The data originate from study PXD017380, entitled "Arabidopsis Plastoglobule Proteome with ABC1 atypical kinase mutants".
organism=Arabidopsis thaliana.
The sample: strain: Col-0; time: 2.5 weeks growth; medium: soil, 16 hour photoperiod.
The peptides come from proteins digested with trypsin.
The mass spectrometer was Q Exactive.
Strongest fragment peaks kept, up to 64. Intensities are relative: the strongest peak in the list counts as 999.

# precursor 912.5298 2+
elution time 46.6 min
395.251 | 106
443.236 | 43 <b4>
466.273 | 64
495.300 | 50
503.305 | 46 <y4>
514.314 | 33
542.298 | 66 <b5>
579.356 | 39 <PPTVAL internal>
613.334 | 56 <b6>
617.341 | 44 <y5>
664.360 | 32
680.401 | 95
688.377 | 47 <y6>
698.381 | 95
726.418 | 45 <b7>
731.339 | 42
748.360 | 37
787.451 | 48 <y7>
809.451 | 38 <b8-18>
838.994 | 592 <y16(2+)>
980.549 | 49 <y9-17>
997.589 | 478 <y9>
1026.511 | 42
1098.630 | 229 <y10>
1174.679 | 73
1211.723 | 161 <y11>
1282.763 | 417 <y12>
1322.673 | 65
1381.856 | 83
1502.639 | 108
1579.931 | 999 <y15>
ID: FPPTVALTPIVANWIGK (confident)
Molecular formula: C89H138N20O21
Calculated mass: 1823.0345 Da
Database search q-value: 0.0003
Observed mass: 1823.045 Da